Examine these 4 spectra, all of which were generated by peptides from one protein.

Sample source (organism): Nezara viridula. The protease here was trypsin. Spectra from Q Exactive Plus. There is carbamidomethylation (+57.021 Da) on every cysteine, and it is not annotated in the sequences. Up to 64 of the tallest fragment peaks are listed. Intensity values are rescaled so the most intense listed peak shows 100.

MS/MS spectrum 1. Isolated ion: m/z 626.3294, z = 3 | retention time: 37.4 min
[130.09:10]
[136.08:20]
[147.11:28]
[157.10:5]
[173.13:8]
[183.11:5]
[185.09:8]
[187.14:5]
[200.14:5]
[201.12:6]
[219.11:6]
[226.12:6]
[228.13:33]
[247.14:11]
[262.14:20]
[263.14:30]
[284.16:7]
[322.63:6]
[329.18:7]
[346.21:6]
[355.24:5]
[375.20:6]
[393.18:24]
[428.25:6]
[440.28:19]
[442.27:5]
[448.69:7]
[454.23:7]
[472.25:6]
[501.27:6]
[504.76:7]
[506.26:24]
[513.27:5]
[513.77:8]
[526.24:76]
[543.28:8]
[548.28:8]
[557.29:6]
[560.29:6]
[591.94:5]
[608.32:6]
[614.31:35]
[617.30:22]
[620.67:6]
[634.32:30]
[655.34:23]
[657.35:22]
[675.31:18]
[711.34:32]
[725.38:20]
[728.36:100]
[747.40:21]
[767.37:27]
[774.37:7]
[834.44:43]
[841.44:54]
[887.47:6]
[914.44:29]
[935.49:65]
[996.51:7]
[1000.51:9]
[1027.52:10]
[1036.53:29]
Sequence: KGELDANLTTSIQIMDK [99%]
Peak labels:
m/z 130.09: y1-NH3
m/z 147.11: y1
m/z 173.13: int SI-CO
m/z 183.11: int SI-H2O
m/z 200.14: int NL-CO
m/z 201.12: int SI
m/z 228.13: int NL
m/z 262.14: y2
m/z 263.14: b5-H2O^2
m/z 329.18: int NLT
m/z 393.18: y3
m/z 428.25: b4
m/z 506.26: y4
m/z 513.27: b10-H2O^2
m/z 543.28: b5
m/z 614.31: b6
m/z 617.30: y5-NH3
m/z 634.32: y5
m/z 728.36: b7
m/z 747.40: y6
m/z 834.44: y7
m/z 841.44: b8
m/z 935.49: y8
m/z 1036.53: y9

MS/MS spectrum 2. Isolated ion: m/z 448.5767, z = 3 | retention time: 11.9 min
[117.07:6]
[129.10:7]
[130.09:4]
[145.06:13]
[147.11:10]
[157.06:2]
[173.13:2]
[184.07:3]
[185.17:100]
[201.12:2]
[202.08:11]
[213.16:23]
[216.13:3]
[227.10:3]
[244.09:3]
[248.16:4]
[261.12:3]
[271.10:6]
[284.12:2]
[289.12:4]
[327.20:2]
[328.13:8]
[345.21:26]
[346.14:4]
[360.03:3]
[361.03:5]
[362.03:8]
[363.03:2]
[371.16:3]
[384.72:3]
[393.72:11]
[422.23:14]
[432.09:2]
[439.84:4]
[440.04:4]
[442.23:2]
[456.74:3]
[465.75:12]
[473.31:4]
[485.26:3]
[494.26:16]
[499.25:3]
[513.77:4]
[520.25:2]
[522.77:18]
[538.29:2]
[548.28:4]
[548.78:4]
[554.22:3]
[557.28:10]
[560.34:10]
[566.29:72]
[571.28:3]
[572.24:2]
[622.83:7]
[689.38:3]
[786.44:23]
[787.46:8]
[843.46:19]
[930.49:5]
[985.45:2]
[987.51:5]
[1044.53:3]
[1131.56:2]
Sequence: VISGGSGPESKPTK [99%]
Peak labels:
m/z 117.07: int SG-CO
m/z 129.10: y1-H2O
m/z 130.09: y1-NH3
m/z 145.06: int SG
m/z 147.11: y1
m/z 173.13: int IS-CO
m/z 184.07: int SGG-H2O
m/z 185.17: a2
m/z 201.12: int IS
m/z 202.08: int SGG
m/z 213.16: b2
m/z 216.13: int SK
m/z 227.10: int PE
m/z 248.16: y2
m/z 284.12: int GPE
m/z 289.12: int SGGS
m/z 327.20: y3-H2O
m/z 345.21: y3
m/z 371.16: int SGPE
m/z 384.72: y7-H2O^2
m/z 393.72: y7^2
m/z 422.23: y8^2
m/z 442.23: int PESK
m/z 456.74: y9-H2O^2
m/z 465.75: y9^2
m/z 473.31: y4
m/z 485.26: y10-H2O^2
m/z 494.26: y10^2
m/z 513.77: y11-H2O^2
m/z 522.77: y11^2
m/z 557.28: y12-H2O^2
m/z 560.34: y5
m/z 566.29: y12^2
m/z 622.83: y13^2
m/z 689.38: y6
m/z 786.44: y7
m/z 843.46: y8
m/z 930.49: y9
m/z 987.51: y10
m/z 1044.53: y11
m/z 1131.56: y12

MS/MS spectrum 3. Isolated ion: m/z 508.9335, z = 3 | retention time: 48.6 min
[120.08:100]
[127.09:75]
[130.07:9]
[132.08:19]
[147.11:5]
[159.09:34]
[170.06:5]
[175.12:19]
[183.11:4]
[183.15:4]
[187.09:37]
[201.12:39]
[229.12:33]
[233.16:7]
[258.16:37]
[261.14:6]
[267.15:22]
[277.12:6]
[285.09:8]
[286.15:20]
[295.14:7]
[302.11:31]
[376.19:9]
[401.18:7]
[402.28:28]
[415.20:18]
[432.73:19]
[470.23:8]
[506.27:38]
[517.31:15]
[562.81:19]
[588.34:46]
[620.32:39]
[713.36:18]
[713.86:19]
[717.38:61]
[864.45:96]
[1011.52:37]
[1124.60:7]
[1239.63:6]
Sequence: VWDLFFEADKVR [99%]
Peak labels:
m/z 120.08: immonium F
m/z 159.09: immonium W
m/z 175.12: y1
m/z 201.12: int DL-CO
m/z 229.12: int DL
m/z 258.16: a2
m/z 267.15: int FF-CO
m/z 277.12: int FE
m/z 286.15: b2
m/z 295.14: int FF
m/z 302.11: int WD
m/z 376.19: int DLF
m/z 401.18: b3
m/z 402.28: y3
m/z 415.20: int WDL
m/z 432.73: y7^2
m/z 506.27: y8^2
m/z 517.31: y4
m/z 562.81: y9^2
m/z 588.34: y5
m/z 620.32: y10^2
m/z 713.36: y11^2
m/z 713.86: y11^2 isotope
m/z 717.38: y6
m/z 864.45: y7
m/z 1011.52: y8
m/z 1124.60: y9
m/z 1239.63: y10

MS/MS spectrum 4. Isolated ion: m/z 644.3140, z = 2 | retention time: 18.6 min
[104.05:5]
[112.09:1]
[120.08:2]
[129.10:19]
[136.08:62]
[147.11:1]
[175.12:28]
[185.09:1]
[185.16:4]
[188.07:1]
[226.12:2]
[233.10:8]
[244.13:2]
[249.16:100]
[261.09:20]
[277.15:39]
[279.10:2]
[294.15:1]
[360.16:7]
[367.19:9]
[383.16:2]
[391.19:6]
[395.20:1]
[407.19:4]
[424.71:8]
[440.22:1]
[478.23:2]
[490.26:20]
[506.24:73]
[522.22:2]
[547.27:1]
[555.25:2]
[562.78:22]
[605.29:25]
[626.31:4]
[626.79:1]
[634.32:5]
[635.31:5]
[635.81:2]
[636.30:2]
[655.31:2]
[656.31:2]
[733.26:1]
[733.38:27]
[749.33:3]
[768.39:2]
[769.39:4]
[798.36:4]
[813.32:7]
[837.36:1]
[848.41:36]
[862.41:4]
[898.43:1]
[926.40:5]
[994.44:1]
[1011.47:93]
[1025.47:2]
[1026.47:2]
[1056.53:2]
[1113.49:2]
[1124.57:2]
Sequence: YIYDKDVTDR [99%]
Peak labels:
m/z 112.09: immonium R-NH3
m/z 136.08: immonium Y
m/z 175.12: y1
m/z 244.13: int DK
m/z 249.16: a2
m/z 277.15: b2
m/z 279.10: int YD
m/z 294.15: y5-H2O^2
m/z 367.19: y6^2
m/z 391.19: y3
m/z 407.19: int YDK
m/z 424.71: y7^2
m/z 440.22: b3
m/z 490.26: y4
m/z 506.24: y8^2
m/z 522.22: int YDKD
m/z 555.25: b4
m/z 562.78: y9^2
m/z 605.29: y5
m/z 635.31: p-H2O^2
m/z 635.81: p-NH3^2
m/z 636.30: p-NH3^2 isotope
m/z 733.38: y6
m/z 798.36: b6
m/z 848.41: y7
m/z 994.44: y8-NH3
m/z 1011.47: y8

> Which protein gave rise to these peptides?
Eukaryotic translation initiation factor 3 subunit C (NEZAVI_LOCUS14530, A0A9P0HSJ9).

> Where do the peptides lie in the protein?
VISGGSGPESKPTK (190-203), KGELDANLTTSIQIMDK (500-516), YIYDKDVTDR (520-529), VWDLFFEADKVR (731-742).

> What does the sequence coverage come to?
6% of the protein: 53 of 881 residues.